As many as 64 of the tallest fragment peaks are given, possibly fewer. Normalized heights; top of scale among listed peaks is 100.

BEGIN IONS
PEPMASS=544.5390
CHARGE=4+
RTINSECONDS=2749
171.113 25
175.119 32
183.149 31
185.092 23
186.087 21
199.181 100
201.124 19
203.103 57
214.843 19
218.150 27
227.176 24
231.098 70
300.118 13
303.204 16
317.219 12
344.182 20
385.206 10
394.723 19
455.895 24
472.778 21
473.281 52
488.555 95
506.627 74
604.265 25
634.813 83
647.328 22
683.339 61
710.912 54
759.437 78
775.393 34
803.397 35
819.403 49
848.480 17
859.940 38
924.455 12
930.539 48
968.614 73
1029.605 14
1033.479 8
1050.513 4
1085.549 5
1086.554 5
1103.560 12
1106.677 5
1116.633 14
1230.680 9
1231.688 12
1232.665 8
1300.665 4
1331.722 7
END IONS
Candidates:
* LITELMNEKNTLQEENKK, 90%
Chemical formula: C92H159N25O33S
Precursor mass error: +0.7 ppm
Bonds covered: 8 of 17
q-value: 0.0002
Protein match: DNA endonuclease RBBP8 (Rbbp8, Q80YR6)
Location: 116-133
Measured neutral mass: 2174.127 Da
Peak labels: a(2)+ = 199.181, b(2)+ = 227.176, y(5)+ = 647.328, y(6)+ = 775.393, y(13)++ = 803.397, y(14)++ = 859.940, y(15)++ = 924.455, y(9)-H2O+ = 1085.549, y(9)-NH3+ = 1086.554, y(9)+ = 1103.560, y(10)+ = 1231.688

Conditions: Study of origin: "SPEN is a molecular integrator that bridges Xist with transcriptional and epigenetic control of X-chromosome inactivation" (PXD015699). Source species: Mus musculus. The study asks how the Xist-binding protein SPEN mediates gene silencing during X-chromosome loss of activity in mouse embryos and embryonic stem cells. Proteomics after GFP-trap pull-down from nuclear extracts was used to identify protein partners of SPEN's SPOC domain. Recorded for this sample: material: nuclear extract; extract: GFP-trap immunoprecipitate. Digestion was done with trypsin. MS2 spectra: HCD, acquired on Q Exactive HF-X.